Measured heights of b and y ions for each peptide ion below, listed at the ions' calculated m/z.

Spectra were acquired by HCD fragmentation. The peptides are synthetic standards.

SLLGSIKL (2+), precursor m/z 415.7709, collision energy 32
132.102	4	y1
201.123	100	b2
260.197	93	y2
371.229	11	b4
373.281	15	y3
460.313	11	y4
517.334	74	y5
630.419	100	y6

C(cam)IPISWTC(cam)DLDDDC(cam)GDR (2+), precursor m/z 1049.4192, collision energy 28
175.119	3	y1
274.122	23	b2
347.167	2	y3
371.175	3	b3
484.259	6	b4
507.198	7	y4
622.225	7	y5
737.252	6	y6
807.793	7	y13(2+)
852.279	7	y7
912.862	100	y15(2+)
965.363	6	y8
1080.390	3	y9
1240.421	13	y10
1341.468	22	y11
1527.547	9	y12
1614.579	13	y13
1824.716	3	y15

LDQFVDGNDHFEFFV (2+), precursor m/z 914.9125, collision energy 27
118.086	2	y1
229.118	26	b2
265.155	69	y2
357.177	100	b3
412.223	10	y3
504.245	49	b4
603.314	23	b5
709.305	26	b12(2+)
718.341	8	b6
782.839	25	b13(2+)
800.857	6	y13(2+)
825.393	8	y6
856.373	8	b14(2+)
940.420	6	y7
1054.463	4	y8
1111.484	30	y9
1141.491	6	b10
1226.511	72	y10
1288.559	5	b11
1325.580	56	y11
1417.602	31	b12
1472.648	30	y12
1564.670	33	b13

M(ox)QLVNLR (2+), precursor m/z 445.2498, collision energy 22
175.119	6	y1
276.101	53	b2
288.203	9	y2
389.185	31	b3
402.246	34	y3
488.254	6	b4
501.314	81	y4
614.398	100	y5
742.457	12	y6

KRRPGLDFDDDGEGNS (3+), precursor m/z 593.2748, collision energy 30
106.050	12	y1
220.093	7	y2
277.114	3	y3
412.248	18	b7(2+)
441.304	1	b3
485.783	2	b8(2+)
543.296	19	b9(2+)
600.810	26	b10(2+)
658.323	47	b11(2+)
686.834	64	b12(2+)
751.355	100	b13(2+)
779.866	81	b14(2+)
836.887	30	b15(2+)

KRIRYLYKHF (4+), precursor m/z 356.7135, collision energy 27
166.086	100	y1
277.698	8	b4(2+)
297.655	5	y4(2+)
303.145	62	y2
359.230	6	b5(2+)
415.772	25	b6(2+)
420.256	12	b9(3+)
431.240	27	y3
497.303	56	b7(2+)
561.351	74	b8(2+)
594.303	12	y4

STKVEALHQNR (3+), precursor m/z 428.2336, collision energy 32
175.119	17	y1
189.087	14	b2
277.643	63	y4(2+)
289.162	19	y2
317.182	3	b3
334.185	10	y5(2+)
369.704	26	y6(2+)
416.250	7	b4
417.220	95	y3
434.225	40	y7(2+)
483.759	81	y8(2+)
545.293	5	b5
547.807	47	y9(2+)
554.279	100	y4
598.331	7	y10(2+)
616.330	12	b6
667.363	29	y5
729.414	5	b7
738.401	51	y6
867.443	52	y7
966.512	20	y8

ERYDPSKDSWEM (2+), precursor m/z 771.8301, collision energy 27
279.101	6	y2
286.151	6	b2
449.214	11	b3
465.180	7	y3
496.228	7	b8(2+)
539.744	6	b9(2+)
552.212	4	y4
564.241	100	b4
632.783	14	b10(2+)
661.294	4	b5
697.305	39	b11(2+)
707.309	10	y11(2+)
748.326	14	b6
876.421	18	b7
882.366	4	y7
979.419	58	y8
991.448	19	b8
1078.480	13	b9
1257.509	4	y10
1264.559	12	b10

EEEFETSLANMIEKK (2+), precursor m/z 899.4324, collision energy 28
147.113	19	y1
259.092	28	b2
275.208	27	y2
388.135	48	b3
404.250	22	y3
517.334	11	y4
535.203	6	b4
648.375	7	y5
664.246	14	b5
705.869	33	y12(2+)
762.418	31	y6
765.294	8	b6
770.390	69	y13(2+)
833.455	61	y7
834.911	15	y14(2+)
946.539	49	y8
1033.571	68	y9
1134.619	100	y10
1263.661	52	y11
1410.730	24	y12
1539.772	4	y13

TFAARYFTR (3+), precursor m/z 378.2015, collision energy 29
175.119	15	y1
249.123	3	b2
276.167	2	y2
371.703	1	y5(2+)
407.222	11	y6(2+)
423.235	4	y3
442.741	100	y7(2+)
516.275	43	y8(2+)
586.298	10	y4
710.362	3	b6

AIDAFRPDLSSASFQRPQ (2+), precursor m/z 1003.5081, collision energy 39
147.076	37	y1
185.128	30	b2
244.129	100	y2
300.155	78	b3
371.193	29	b4
400.230	10	y3
518.261	6	b5
528.289	6	y4
587.299	22	b11(2+)
674.362	33	b6
675.357	13	y5
744.881	5	y13(2+)
762.389	14	y6
833.426	9	y7
853.934	75	y15(2+)
881.947	19	b16(2+)
886.442	67	b8
920.458	17	y8
930.474	8	b17(2+)
999.526	7	b9
1007.490	25	y9
1120.575	68	y10
1173.590	7	b11
1235.601	15	y11
1244.627	7	b12
1331.659	19	b13
1332.654	96	y12
1606.786	11	b15

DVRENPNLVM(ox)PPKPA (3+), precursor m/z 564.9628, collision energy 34
187.108	46	y2
215.103	4	b2
255.158	7	y5(2+)
307.648	3	b5(2+)
315.203	4	y3
328.675	6	y6(2+)
356.175	6	b6(2+)
371.204	3	b3
378.210	2	y7(2+)
412.255	10	y4
413.196	21	b7(2+)
469.738	24	b8(2+)
500.246	5	b4
509.308	100	y5
519.272	2	b9(2+)
540.299	3	y10(2+)
614.289	64	b5
656.344	37	y6
711.342	2	b6
755.412	14	y7
825.385	38	b7
868.496	5	y8
938.469	19	b8
1037.537	4	b9

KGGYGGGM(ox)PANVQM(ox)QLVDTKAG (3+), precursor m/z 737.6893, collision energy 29
136.074	7	immonium Y
147.076	3	y2
186.124	7	b2
275.171	21	y3
362.658	33	b8(2+)
376.219	23	y4
406.208	7	b4
411.184	10	b9(2+)
446.703	16	b10(2+)
463.230	3	b5
489.750	5	y9(2+)
491.246	36	y5
503.724	11	b11(2+)
553.258	38	b12(2+)
577.273	26	b7
590.314	30	y6
617.288	8	b13(2+)
690.805	11	b14(2+)
703.398	13	y7
724.308	100	b8
754.835	7	b15(2+)
811.377	11	b16(2+)
831.457	7	y8
892.398	16	b10
978.492	23	y9
1006.441	21	b11
1105.510	13	b12
1106.551	16	y10
1205.620	7	y11
1233.568	10	b13
1319.662	5	y12

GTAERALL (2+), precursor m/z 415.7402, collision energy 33
132.102	22	y1
159.076	17	b2
245.186	3	y2
350.193	1	b7(2+)
472.324	12	y4
515.257	9	b5
586.294	14	b6
601.367	29	y5
672.404	100	y6
699.378	11	b7